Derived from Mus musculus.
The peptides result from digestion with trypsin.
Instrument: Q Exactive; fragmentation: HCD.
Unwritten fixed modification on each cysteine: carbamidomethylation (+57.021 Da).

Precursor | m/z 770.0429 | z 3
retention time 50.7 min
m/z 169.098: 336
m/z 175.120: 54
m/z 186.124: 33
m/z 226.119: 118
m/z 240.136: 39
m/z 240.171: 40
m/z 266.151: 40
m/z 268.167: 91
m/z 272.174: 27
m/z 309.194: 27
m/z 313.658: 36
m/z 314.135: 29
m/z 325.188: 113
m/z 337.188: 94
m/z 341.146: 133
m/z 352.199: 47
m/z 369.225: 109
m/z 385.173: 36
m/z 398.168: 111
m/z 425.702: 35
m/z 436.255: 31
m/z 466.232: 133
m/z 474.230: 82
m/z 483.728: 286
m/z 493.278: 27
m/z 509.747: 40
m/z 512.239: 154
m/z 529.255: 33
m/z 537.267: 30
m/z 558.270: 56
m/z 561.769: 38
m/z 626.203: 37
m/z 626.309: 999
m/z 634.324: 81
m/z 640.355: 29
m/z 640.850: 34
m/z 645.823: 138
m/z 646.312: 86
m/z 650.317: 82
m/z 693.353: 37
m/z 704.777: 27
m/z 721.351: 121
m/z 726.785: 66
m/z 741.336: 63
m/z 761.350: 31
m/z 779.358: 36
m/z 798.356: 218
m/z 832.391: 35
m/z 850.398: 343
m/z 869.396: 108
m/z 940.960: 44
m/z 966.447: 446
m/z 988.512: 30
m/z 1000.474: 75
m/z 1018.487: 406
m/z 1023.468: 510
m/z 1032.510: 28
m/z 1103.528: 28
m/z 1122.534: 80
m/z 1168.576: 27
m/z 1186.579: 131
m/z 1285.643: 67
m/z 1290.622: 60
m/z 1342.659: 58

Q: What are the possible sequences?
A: APESPPAAEPAPAVGPAGDPCPPR
Match confidence: 0.98

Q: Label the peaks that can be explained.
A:
b2: 169.098
y1: 175.120
GPA internal: 226.119
PAA internal: 240.136
PPA internal: 266.151
PAV internal: 268.167
y2: 272.174
y5 2+: 313.658
PES internal: 314.135
PAVG internal: 325.188
PPAA internal: 337.188
PAGD internal: 341.146
y3-NH3: 352.199
y3: 369.225
b4: 385.173
PAPAV internal: 436.255
PPAAE internal: 466.232
y9 2+: 483.728
PAPAVG internal: 493.278
y10 2+: 512.239
y4: 529.255
PAAEPA internal: 537.267
y11 2+: 561.769
y5: 626.309
y13 2+: 645.823
b7: 650.317
b8: 721.351
y6: 741.336
y7: 798.356
b9-H2O: 832.391
b9: 850.398
y8: 869.396
y9: 966.447
b11-H2O: 1000.474
b11: 1018.487
y10: 1023.468
y11: 1122.534
b13-H2O: 1168.576
b13: 1186.579
b14: 1285.643
y13: 1290.622
b15: 1342.659

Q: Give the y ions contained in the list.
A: y1, y2, y3, y4, y5, y6, y7, y8, y9, y10, y11 and y13.